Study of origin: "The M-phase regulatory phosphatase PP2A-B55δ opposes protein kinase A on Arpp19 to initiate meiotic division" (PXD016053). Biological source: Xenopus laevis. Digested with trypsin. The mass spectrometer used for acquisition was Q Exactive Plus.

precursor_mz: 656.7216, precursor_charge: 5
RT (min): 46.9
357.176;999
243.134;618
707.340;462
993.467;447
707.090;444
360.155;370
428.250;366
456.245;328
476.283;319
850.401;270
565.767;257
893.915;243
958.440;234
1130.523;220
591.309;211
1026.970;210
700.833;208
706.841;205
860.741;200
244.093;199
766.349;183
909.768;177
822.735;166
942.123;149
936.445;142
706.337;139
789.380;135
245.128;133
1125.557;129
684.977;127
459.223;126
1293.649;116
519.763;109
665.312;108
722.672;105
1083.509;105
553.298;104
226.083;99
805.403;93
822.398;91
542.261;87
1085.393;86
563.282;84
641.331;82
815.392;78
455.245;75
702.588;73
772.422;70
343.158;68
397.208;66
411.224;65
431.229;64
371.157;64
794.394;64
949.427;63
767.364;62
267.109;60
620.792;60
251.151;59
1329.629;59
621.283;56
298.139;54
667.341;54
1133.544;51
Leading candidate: IENVPFDVTVLHESPAMAAQHGMVDDGSGKK
ID confidence: very high
Other possibilities: nothing close
Formula: C141H223N39O47S2; Cleavages seen: 22 of 30; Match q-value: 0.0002; Neutral mass: 3278.572 Da; Residues the ladder does not order: I1-E2, T9-V10, P15-A16, A19-Q20, G27-K31
Assigned peaks: 226.083 is int(EN-H2O), 243.134 is b2, 244.093 is int(EN), 245.128 is int(PF), 251.151 is int(LH), 267.109 is int(HE), 343.158 is int(ENV), 357.176 is b3, 360.155 is int(PFD), 428.250 is a4, 456.245 is b4, 459.223 is int(VPFD), 476.283 is y5, 553.298 is b5, 565.767 is y11++, 591.309 is y6, 620.792 is y12-H2O++, 621.283 is y12-NH3++, 665.312 is y13++, 684.977 is y20+++, 700.833 is y14++, 706.337 is y7, 722.672 is y21+++, 766.349 is y15++, 789.380 is y23+++, 805.403 is y8, 815.392 is b7, 822.398 is y24+++, 822.735 is y24+++ isotope, 850.401 is y17++, 860.741 is y25+++, 893.915 is y18++, 909.768 is y26+++, 936.445 is y9, 942.123 is y27+++, 949.427 is y19-H2O++, 958.440 is y19++, 993.467 is y10, 1026.970 is y20++, 1083.509 is y21++, 1130.523 is y11, 1329.629 is y13